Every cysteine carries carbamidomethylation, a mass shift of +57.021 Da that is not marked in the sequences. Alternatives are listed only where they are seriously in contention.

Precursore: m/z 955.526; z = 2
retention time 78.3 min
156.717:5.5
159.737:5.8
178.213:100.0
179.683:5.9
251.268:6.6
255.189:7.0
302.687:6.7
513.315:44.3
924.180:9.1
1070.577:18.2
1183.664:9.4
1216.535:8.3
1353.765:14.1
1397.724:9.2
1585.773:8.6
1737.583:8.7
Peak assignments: 513.315 [y4], 1070.577 [y9], 1183.664 [y10], 1353.765 [y12], 1397.724 [b12]
Putative peptide: WAGK(+114.04)GLLGCNIIPLQR
Reliability: 90%
Could also be: nothing close
Share of listed intensity explained: 36% | Bonds covered: 4 of 15 | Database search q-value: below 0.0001 | Source protein: 26S proteasome non-ATPase regulatory subunit 9 (PSMD9, O00233) | Neutral mass: 1909.037 Da | Order not shown by the fragments: W1-K4, G5-L6, G8-I12, P13-R16

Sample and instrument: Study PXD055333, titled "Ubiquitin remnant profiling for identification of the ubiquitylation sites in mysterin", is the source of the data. The sample was obtained from Homo sapiens. The sample: strain: HEK293T; material: cells; genotype: mysterin wild type overexpression; extract: K-ε-GG ubiquitin remnant peptide enrichment. Enzyme: trypsin. Instrument: Orbitrap Fusion Lumos (fragmentation by HCD).